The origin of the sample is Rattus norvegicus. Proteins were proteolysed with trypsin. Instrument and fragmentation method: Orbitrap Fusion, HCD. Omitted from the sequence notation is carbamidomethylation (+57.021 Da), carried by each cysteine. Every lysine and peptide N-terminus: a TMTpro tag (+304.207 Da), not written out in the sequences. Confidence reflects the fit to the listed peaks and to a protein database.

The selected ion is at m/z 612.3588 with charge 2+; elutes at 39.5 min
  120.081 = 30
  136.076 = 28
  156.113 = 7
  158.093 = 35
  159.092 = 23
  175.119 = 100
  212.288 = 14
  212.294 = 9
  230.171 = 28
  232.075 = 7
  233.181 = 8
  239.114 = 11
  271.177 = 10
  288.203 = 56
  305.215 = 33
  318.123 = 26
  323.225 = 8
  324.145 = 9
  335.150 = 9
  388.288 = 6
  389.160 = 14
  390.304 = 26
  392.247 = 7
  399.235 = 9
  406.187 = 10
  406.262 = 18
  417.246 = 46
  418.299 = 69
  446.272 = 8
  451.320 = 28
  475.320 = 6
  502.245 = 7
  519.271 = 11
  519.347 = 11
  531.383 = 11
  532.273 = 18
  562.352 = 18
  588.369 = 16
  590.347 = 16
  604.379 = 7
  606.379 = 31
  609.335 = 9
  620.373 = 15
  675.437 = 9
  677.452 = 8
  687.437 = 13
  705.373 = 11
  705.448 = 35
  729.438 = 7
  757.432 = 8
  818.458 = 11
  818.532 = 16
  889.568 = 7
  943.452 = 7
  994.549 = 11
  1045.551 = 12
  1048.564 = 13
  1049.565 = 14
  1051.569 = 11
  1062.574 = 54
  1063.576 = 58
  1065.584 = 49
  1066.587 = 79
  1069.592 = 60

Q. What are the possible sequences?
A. TLSVLACR 99%

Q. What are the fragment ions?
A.
158.093	y1-NH3
175.119	y1
305.215	cleaved tag
318.123	y2-NH3
335.150	y2
389.160	y3-NH3
406.187	y3
406.262	b1
502.245	y4-NH3
519.271	y4
519.347	b2
588.369	b3-H2O
606.379	b3
677.452	a4
687.437	b4-H2O
705.373	y6
705.448	b4
818.458	y7
818.532	b5
889.568	b6

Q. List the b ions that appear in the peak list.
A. b1, b2, b3, b4, b5 and b6.

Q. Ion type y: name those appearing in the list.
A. y1, y2, y3, y4, y6 and y7.

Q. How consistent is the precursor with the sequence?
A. Theoretical m/z 612.3587; mass error +0.2 ppm.